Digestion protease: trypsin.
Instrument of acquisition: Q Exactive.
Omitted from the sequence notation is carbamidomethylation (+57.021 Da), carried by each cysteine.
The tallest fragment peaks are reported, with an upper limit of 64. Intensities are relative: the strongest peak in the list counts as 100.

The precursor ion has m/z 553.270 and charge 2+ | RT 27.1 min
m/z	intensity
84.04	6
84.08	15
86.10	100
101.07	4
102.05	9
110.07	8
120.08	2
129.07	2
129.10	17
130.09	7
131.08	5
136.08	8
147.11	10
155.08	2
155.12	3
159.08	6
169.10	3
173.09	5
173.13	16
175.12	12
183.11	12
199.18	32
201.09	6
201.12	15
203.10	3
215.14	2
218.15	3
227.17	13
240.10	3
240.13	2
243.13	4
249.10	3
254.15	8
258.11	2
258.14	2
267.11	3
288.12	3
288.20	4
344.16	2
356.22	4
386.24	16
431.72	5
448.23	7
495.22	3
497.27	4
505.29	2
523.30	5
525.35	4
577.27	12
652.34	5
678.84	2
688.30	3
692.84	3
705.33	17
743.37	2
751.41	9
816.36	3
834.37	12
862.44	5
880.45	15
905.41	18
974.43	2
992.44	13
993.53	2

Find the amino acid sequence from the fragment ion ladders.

The uncharged mass of the precursor at m/z 553.270 (2+) is 1104.525 Da.

In the y series, reading runs from the C-terminus and begins at water plus a proton (19.018):
y1 175.12: +156.10 = R
y2 288.20: +113.08 = L/I
y3 448.23: +160.03 = C(+57.02)
y4 577.27: +129.04 = E
y5 705.33: +128.06 = Q
y6 834.37: +129.04 = E
y7 905.41: +71.04 = A
y8 992.44: +87.03 = S
Delta (MH+ - last y): 113.09 = L/I

Assigned peptide LSAEQECIR, theoretical mass 1104.523 Da. Telling L from I takes more than these masses.

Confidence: 0.99
Fragment annotation:
y(1)	175.12
y(2)	288.20
y(3)	448.23
y(4)	577.27
y(5)	705.33
y(6)	834.37
y(7)	905.41
y(8)	992.44
b(2)	201.12
y(5)-NH3	688.30
y(5)-H2O++	344.16
y(6)-H2O	816.36
y(8)-H2O	974.43
b(2)-H2O	183.11
b(3)-H2O	254.15
a(2)	173.13
internal-SA-CO	131.08
internal-SA	159.08
internal-AE-CO	173.09
internal-AE	201.09
internal-EQ-H2O	240.10
internal-EQ	258.11
internal-SAE	288.12
imm. E-H2O	84.04
imm. L/I	86.10
imm. Q	101.07
imm. E	102.05
Looks chimeric with: LLEVEHPAAK, 2+, precursor 553.81. Ions: y(1) 147.11, y(2) 218.15, b(2) 227.17, b(3) 356.22, y(4) 386.24, y(5) 523.30, y(6) 652.34, y(7) 751.41, y(8) 880.45, y(9) 993.53